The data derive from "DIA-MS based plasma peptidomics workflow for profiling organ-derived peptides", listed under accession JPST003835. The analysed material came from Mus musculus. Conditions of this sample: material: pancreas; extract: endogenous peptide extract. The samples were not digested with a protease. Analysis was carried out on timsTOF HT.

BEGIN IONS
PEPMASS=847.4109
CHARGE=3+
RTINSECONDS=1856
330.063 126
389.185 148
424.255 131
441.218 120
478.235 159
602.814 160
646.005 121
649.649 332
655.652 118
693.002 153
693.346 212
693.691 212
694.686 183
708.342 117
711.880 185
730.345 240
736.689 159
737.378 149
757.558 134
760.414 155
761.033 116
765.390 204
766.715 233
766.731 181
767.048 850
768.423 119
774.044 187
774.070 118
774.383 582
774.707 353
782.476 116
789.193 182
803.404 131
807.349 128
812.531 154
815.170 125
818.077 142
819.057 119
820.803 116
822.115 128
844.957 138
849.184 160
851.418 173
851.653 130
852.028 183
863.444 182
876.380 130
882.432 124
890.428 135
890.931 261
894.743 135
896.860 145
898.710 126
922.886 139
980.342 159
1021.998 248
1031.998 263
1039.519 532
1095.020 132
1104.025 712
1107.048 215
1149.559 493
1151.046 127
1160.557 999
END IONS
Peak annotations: 389.185 is internal SGLM, 478.235 is y5, 737.378 is b14-H2O²⁺, 766.715 is y22³⁺, 803.404 is b15²⁺, 890.428 is b17²⁺, 890.931 is b17²⁺+i, 1021.998 is y19²⁺, 1031.998 is b19²⁺, 1095.020 is b21-H2O²⁺, 1104.025 is b21²⁺, 1149.559 is y22²⁺, 1160.557 is b22²⁺
Leading candidate: [Acetyl]-AEPSAPESKHKSSLNSSPWSGLMA
Assignment confidence: fairly high
Not ruled out: none
Mods: acetylation on the N-terminus
Formula: C109H170N30O38S
Precursor error: +3.8 ppm
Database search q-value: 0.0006
Organism: Mus musculus
Order not shown by the fragments: A1-E2, P3-A5, P6-N15, P18-W19, S20-G21, M23-A24